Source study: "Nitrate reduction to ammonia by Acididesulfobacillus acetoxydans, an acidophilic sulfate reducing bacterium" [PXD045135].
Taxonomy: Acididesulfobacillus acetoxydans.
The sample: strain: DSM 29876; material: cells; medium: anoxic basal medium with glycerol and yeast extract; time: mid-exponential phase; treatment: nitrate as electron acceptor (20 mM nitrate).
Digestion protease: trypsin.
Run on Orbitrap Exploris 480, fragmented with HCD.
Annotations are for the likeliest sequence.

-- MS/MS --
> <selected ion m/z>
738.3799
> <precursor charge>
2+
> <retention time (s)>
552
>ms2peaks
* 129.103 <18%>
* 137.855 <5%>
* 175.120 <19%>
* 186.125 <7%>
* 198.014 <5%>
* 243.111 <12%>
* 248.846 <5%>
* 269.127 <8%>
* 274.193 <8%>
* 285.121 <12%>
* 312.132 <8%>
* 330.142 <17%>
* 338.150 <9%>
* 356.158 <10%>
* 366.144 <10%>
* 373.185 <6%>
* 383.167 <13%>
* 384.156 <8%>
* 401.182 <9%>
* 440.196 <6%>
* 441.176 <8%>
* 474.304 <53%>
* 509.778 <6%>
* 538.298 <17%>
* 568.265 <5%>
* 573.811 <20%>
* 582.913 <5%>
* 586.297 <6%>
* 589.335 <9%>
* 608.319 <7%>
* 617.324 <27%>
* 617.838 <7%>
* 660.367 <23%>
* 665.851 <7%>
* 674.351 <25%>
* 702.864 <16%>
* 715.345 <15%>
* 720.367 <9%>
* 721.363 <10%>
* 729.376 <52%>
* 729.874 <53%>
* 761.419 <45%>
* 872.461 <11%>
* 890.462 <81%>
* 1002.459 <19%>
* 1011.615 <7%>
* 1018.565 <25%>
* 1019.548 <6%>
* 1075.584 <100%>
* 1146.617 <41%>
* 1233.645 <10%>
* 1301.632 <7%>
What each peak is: {"175.120": "y1", "274.193": "y2", "474.304": "y4", "589.335": "y5", "660.367": "y6", "761.419": "y7", "890.462": "y8", "1018.565": "y9", "509.778": "y9 2+", "1075.584": "y10", "538.298": "y10 2+", "1146.617": "y11", "573.811": "y11 2+", "1233.645": "y12", "617.324": "y12 2+", "674.351": "y13 2+", "702.864": "y14 2+", "243.111": "b3", "330.142": "b4", "401.182": "b5", "586.297": "b7", "715.345": "b8", "1002.459": "b11", "1301.632": "b14", "872.461": "y8-H2O", "608.319": "y12-H2O 2+", "312.132": "b4-H2O", "383.167": "b5-H2O", "384.156": "b5-NH3", "440.196": "b6-H2O", "441.176": "b6-NH3", "373.185": "a5", "729.376": "precursor-H2O 2+", "729.874": "precursor-NH3 2+", "186.125": "int(GK)"}
Proposed peptide: AGNSAGKETADSLVR
Match confidence: firm
Mods: none
Precursor error: +5.2 ppm
Intensity explained: 85%
Bonds covered: 13 of 14
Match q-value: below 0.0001
Organism: Acididesulfobacillus acetoxydans
Order not shown by the fragments: S12-L13